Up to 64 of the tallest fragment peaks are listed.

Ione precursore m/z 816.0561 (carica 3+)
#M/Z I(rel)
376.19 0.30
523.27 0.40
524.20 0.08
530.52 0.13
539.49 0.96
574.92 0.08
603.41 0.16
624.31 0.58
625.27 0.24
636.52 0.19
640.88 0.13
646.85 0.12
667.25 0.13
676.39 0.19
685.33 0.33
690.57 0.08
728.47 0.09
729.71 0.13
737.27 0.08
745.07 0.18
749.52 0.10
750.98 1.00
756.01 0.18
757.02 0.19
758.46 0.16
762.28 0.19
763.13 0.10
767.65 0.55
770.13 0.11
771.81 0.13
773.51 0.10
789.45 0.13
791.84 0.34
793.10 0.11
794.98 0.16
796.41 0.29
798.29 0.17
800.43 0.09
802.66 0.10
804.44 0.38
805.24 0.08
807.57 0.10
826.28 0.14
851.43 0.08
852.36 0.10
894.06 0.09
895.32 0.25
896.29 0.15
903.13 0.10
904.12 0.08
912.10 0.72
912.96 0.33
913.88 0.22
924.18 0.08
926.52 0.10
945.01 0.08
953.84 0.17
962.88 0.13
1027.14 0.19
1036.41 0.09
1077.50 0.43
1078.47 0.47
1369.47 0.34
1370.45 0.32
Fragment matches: y1 = 376.19, y2 = 523.27, y3 = 624.31, y4 = 737.27, y5 = 851.43, y7 = 1077.50, y7++ = 539.49, y8++ = 574.92, y9++ = 603.41, y10++ = 646.85, y11++ = 690.57, y13++ = 767.65, b5 = 826.28, b12 = 1369.47, b12++ = 685.33, b16++ = 912.10, b17++ = 962.88, b18++ = 1036.41, y13-H2O++ = 758.46, b11-H2O++ = 640.88, b12-H3PO4++ = 636.52, b12-H2O++ = 676.39, b14-H3PO4++ = 749.52, b14-H2O++ = 789.45, b14++ or a5 = 798.29, y2 M+1 = 524.20, y3 M+1 = 625.27, b12 M+1 = 1370.45
Plausible peptides:
- [TMT6plex]-S[Phospho]QDADSPGSSGAPENLTFK[TMT6plex] - moderate
- [TMT6plex]-SQDADS[Phospho]PGSSGAPENLTFK[TMT6plex] - very weak
Source protein: Afadin (AFDN, P55196)
Position in protein: 1774-1792

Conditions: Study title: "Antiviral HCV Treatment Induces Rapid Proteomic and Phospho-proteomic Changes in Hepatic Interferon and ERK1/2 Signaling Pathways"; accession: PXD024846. The biological source of the sample is Homo sapiens. Experimental condition: material: liver biopsy; clinical group: chronic hepatitis C virus infection; treatment: before and after direct-acting antiviral therapy mixed in TMT plex. Instrument: Orbitrap Fusion. Expect fragment mass errors of up to 0.5 m/z.